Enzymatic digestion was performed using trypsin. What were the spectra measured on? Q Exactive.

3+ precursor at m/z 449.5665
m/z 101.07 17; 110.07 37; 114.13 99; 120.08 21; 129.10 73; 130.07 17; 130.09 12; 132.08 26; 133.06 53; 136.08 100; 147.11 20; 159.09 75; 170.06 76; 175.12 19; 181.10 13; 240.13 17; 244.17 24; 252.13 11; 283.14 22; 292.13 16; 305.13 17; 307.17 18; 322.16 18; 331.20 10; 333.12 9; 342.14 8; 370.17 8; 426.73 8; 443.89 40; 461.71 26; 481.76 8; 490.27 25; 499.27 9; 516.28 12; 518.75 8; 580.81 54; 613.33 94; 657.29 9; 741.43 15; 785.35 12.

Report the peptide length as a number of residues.
11 residues.

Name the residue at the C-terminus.
Lysine (K)

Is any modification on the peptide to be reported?
No, none.

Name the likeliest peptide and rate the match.
WYQQKPGQSPK
How sure: 99%

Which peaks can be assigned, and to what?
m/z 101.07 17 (imm. Q); 110.07 37 (unassigned); 114.13 99 (unassigned); 120.08 21 (unassigned); 129.10 73 (y1-H2O); 130.07 17 (unassigned); 130.09 12 (y1-NH3); 132.08 26 (unassigned); 133.06 53 (unassigned); 136.08 100 (imm. Y); 147.11 20 (y1); 159.09 75 (imm. W); 170.06 76 (unassigned); 175.12 19 (unassigned); 181.10 13 (unassigned); 240.13 17 (unassigned); 244.17 24 (y2); 252.13 11 (unassigned); 283.14 22 (unassigned); 292.13 16 (int YQ); 305.13 17 (unassigned); 307.17 18 (y6++); 322.16 18 (a2); 331.20 10 (y3); 333.12 9 (unassigned); 342.14 8 (unassigned); 370.17 8 (int PGQS); 426.73 8 (y8-NH3++); 443.89 40 (precursor-NH3+++); 461.71 26 (unassigned); 481.76 8 (unassigned); 490.27 25 (y9-H2O++); 499.27 9 (y9++); 516.28 12 (y5); 518.75 8 (unassigned); 580.81 54 (y10++); 613.33 94 (y6); 657.29 9 (unassigned); 741.43 15 (y7); 785.35 12 (unassigned).